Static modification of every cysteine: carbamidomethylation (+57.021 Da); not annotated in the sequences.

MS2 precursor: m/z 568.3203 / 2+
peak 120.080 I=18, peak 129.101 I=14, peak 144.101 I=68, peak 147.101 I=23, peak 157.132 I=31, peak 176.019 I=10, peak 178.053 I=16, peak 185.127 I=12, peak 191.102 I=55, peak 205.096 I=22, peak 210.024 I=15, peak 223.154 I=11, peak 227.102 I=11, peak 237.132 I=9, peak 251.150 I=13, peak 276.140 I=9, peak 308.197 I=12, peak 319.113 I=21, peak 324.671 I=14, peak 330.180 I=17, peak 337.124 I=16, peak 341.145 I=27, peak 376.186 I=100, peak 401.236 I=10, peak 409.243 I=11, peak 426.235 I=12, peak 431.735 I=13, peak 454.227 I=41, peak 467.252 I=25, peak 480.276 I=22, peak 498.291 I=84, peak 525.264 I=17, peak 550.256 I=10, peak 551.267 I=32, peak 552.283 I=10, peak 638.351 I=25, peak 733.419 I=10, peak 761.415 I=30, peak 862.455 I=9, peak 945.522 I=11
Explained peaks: y2 +TA (191.102), y4 +PL (401.236), y5 +P (498.291), b2 +AI (185.127), b5 +PEN (525.264), b6 +L (638.351), b9 +PPL (945.522), y5-H2O (480.276), a2 (157.132), int. LPP (308.197), int. PEN (341.145), int. PPLT (409.243), int. IPEN (454.227)
Sequence: AIPENLPPLTA
Estimated confidence: high, 99%
Formula: C52H86N12O16 | Matched intensity: 39% | Backbone bonds with an ion: 5 of 10 | Protein match: Albumin (ALB, P02769) | Location: 320-330 | Order taken from the database: A1-I2, P3-N5, P8-L9, T10-A11

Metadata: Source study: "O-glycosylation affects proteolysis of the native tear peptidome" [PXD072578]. The sample analysed here came from Homo sapiens. Experimental condition: material: tear fluid; extract: endogenous peptides (10 kDa filtrate). No enzymatic digestion preceded the measurement of these peptides. Precursors were fragmented using HCD; instrument: Orbitrap Eclipse.